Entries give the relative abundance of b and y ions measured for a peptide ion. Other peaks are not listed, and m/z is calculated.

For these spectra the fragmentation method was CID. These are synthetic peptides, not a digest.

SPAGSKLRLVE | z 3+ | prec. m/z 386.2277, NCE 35
148.060 | 30 (y1)
185.092 | 70 (b2)
256.129 | 30 (b3)
315.203 | 10 (y5²⁺)
399.235 | 10 (b8²⁺)
422.766 | 20 (y7²⁺)
451.277 | 150 (y8²⁺)
455.777 | 20 (b9²⁺)
486.795 | 999 (y9²⁺)
505.311 | 110 (b10²⁺)
535.322 | 160 (y10²⁺)
629.398 | 20 (y5)

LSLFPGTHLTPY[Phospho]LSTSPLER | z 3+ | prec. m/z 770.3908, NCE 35
314.207 | 20 (b3)
461.276 | 70 (b4)
514.298 | 110 (y4)
534.298 | 30 (b10²⁺)
601.330 | 120 (y5)
621.792 | 999 (y10²⁺)
672.316 | 60 (y11²⁺)
702.378 | 100 (y6)
704.339 | 100 (b12²⁺)
716.398 | 30 (b7)
728.858 | 20 (y12²⁺)
760.881 | 110 (b13²⁺)
789.410 | 110 (y7)
797.387 | 20 (y13²⁺)
804.397 | 50 (b14²⁺)
847.911 | 10 (y14²⁺)
854.921 | 20 (b15²⁺)
876.422 | 30 (y15²⁺)
898.437 | 30 (b16²⁺)
902.494 | 40 (y8)
924.948 | 669 (y16²⁺)
946.963 | 10 (b17²⁺)
966.541 | 30 (b9)
998.482 | 220 (y17²⁺)
1055.024 | 110 (y18²⁺)
1067.588 | 549 (b10)
1068.027 | 260 (b19²⁺)
1098.541 | 30 (y19²⁺)
1145.524 | 10 (y9)
1242.577 | 40 (y10)

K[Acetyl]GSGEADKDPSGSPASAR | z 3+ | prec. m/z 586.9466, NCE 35
186.598 | 10 (b4²⁺)
228.134 | 160 (b2)
246.156 | 20 (y2)
251.143 | 130 (y5²⁺)
294.659 | 20 (y6²⁺)
315.166 | 100 (b3)
333.188 | 50 (y3)
372.188 | 20 (b4)
404.225 | 70 (y4)
408.198 | 10 (b8²⁺)
415.212 | 739 (y9²⁺)
465.712 | 500 (b9²⁺)
472.725 | 90 (y10²⁺)
501.230 | 999 (b5)
514.238 | 70 (b10²⁺)
536.773 | 120 (y11²⁺)
557.754 | 260 (b11²⁺)
572.267 | 80 (b6)
629.805 | 769 (y13²⁺)
645.331 | 380 (y7)
687.294 | 120 (b7)
694.326 | 80 (y14²⁺)
713.826 | 110 (b15²⁺)
722.837 | 290 (y15²⁺)
732.363 | 200 (y8)
757.342 | 260 (b16²⁺)
766.353 | 410 (y16²⁺)
794.864 | 180 (y17²⁺)
815.389 | 90 (b8)
829.416 | 380 (y9)
930.416 | 410 (b9)
944.443 | 70 (y10)
1114.501 | 10 (b11)
1171.523 | 20 (b12)
1258.602 | 60 (y13)

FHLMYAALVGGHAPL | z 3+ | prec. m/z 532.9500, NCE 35
199.613 | 20 (b3²⁺)
219.129 | 80 (y4²⁺)
229.155 | 60 (y2)
276.150 | 20 (y6²⁺)
300.192 | 40 (y3)
325.685 | 130 (y7²⁺)
346.665 | 10 (b5²⁺)
382.183 | 60 (b6²⁺)
398.219 | 10 (b3)
417.702 | 50 (b7²⁺)
437.251 | 30 (y4)
453.264 | 40 (y10²⁺)
474.244 | 490 (b8²⁺)
494.272 | 180 (y5)
523.778 | 999 (b9²⁺)
551.294 | 729 (y6)
552.289 | 380 (b10²⁺)
580.800 | 20 (b11²⁺)
649.329 | 110 (b12²⁺)
650.362 | 280 (y7)
656.858 | 20 (y13²⁺)
684.848 | 509 (b13²⁺)
692.323 | 20 (b5)
725.387 | 40 (y14²⁺)
733.374 | 120 (b14²⁺)
763.446 | 30 (y8)
834.483 | 100 (y9)
947.481 | 170 (b8)